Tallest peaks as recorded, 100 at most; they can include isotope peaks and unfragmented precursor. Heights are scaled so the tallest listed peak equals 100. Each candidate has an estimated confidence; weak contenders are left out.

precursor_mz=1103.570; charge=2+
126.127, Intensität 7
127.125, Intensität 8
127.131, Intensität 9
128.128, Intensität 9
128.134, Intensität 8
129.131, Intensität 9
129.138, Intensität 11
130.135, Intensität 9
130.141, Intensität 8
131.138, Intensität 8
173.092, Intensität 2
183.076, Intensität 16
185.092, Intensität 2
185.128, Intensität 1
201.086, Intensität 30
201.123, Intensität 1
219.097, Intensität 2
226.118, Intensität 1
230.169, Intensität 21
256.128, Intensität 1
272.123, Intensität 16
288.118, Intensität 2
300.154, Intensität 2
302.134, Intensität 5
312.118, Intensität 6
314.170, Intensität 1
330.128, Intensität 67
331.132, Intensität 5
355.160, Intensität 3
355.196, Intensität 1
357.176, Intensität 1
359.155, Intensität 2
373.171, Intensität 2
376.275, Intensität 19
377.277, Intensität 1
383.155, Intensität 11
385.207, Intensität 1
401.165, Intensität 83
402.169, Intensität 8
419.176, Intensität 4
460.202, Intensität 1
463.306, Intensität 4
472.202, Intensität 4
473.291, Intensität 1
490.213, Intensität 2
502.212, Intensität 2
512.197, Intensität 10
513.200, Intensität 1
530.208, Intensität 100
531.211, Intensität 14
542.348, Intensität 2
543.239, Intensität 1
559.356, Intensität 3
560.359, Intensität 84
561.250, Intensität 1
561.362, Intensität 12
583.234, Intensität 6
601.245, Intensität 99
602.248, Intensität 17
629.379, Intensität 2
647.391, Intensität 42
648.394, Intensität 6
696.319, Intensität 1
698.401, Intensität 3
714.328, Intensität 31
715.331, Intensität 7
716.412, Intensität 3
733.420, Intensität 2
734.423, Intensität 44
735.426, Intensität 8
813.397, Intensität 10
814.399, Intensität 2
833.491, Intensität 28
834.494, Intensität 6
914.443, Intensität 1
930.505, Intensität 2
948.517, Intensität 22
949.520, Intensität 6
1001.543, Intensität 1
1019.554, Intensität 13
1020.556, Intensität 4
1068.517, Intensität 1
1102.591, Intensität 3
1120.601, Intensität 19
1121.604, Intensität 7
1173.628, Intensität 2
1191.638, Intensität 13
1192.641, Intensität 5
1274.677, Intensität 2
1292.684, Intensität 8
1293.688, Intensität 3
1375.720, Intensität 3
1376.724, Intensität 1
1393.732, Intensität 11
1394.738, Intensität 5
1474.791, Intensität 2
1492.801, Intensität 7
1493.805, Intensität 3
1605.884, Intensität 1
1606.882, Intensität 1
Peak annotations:
- 530.208: b5
- 601.245: b6
- 560.359: y3
- 401.165: b4
- 330.128: b3
- 734.423: y5
- 647.391: y4
- 714.328: b7
- 201.086: b2
- 833.491: y6
- 948.517: y7
- 230.169: whole tag
- 1120.601: y9
- 376.275: y1
- 602.248: b6 iso1
- 272.123: internal AEA
- 183.076: b2-18
- 531.211: b5 iso1
- 1191.638: y10
- 1019.554: y8
- 561.362: y3 iso1
- 383.155: b4-18
- 129.138: reporter
- 1393.732: y12
- 813.397: b8
- 512.197: b5-18
- 130.135: reporter
- 129.131: reporter
- 127.131: reporter
- 128.128: reporter
- 131.138: reporter
- 128.134: reporter
- 130.141: reporter
- 735.426: y5 iso1
- 127.125: reporter
- 402.169: b4 iso1
- 1292.684: y11
- 1492.801: y13
- 715.331: b7 iso1
- 1121.604: y9 iso1
- 126.127: reporter
- 949.520: y7 iso1
- 312.118: b3-18
- 583.234: b6-18
- 648.394: y4 iso1
- 834.494: y6 iso1
- 1192.641: y10 iso1
- 1394.738: y12 iso1
- 331.132: b3 iso1
- 302.134: a3
- 1020.556: y8 iso1
- 463.306: y2
- 1493.805: y13 iso1
- 1293.688: y11 iso1
- 716.412: y5-18
- 1375.720: y12-18
- 629.379: y4-18
- 814.399: b8 iso1
- 542.348: y3-18
- 1173.628: y10-18
- 173.092: a2
- 288.118: internal TAD
- 1274.677: y11-18
- 502.212: a5
- 359.155: internal ATAD
- 930.505: y7-18
- 185.092: internal SP
- 1474.791: y13-18
- 373.171: a4
- 314.170: internal EAI
- 914.443: b9
- 201.123: internal VT
- 377.277: y1 iso1
- 1376.724: y12-18 iso1
- 185.128: internal AI
- 385.207: internal AEAI
- 1001.543: y8-18
- 1606.882: y14 iso1
- 1068.517: b11-18
- 1605.884: y14
- 696.319: b7-18
- 513.200: b5-18 iso1
Call: (+42.01)-SAEAEAIVTTATADVSSPSK(+229.16), near certain
Formula: C90[13C]4H157N22[15N]O37; Intensity explained: 97%; Cleavages seen: 18 of 19; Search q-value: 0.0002; Protein's organism: Drosophila melanogaster; Measured neutral mass: 2205.125 Da; Order not shown by the fragments: S1-A2

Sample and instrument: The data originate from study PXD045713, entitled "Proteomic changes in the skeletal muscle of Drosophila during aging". The sample was taken from Drosophila melanogaster. Sample conditions: run type: fraction series; strain: w1118; material: thorax (skeletal muscle), male; mixed conditions: age 1 week and 8 weeks; fraction: 2. Proteins were digested with trypsin. The mass spectrometer used was Orbitrap Fusion, with HCD as the fragmentation method.